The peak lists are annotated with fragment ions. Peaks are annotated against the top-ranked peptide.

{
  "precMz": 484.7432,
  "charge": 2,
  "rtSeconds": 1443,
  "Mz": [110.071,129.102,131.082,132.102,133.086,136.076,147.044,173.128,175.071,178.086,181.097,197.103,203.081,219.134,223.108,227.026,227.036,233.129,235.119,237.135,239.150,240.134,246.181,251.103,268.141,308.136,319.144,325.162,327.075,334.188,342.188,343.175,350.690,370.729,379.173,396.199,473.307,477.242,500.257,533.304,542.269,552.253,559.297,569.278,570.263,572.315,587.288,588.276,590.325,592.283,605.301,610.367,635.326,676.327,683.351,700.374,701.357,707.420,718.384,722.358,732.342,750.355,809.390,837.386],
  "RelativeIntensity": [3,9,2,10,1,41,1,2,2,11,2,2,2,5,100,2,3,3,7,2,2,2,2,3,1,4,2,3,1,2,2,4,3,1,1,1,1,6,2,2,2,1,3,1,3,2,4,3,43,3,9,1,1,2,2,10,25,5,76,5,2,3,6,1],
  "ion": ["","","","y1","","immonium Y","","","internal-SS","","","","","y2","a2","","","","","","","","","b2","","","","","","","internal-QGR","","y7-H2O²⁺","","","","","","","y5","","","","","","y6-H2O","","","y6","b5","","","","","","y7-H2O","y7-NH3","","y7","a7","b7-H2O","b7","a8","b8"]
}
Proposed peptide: SYQGRASSL
Confidence in the match: high, 99%
Runners-up: -
Modified residues: none | Formula: C40H65N13O15 | Calculated monoisotopic mass: 967.4723 Da | Precursor mass error: -0.5 ppm | Cleavages seen: 6 of 8 | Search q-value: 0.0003 | Protein: 28S rRNA (cytosine-C(5))-methyltransferase (NSUN5, Q96P11) | Residues: 160-168 | Order not shown by the fragments: S1-Y2, A6-S7

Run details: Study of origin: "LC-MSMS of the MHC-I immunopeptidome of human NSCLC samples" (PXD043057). Species sampled: Homo sapiens. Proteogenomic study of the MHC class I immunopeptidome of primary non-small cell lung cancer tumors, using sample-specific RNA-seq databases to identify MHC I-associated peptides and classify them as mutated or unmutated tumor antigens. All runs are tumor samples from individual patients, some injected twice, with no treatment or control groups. Sample details: material: lung tumor tissue; clinical group: non-small cell lung carcinoma; extract: MHC class I immunoprecipitation (W6/32), eluted peptides. The analysis was done without digesting the sample with a protease. The instrument used was orbitrap.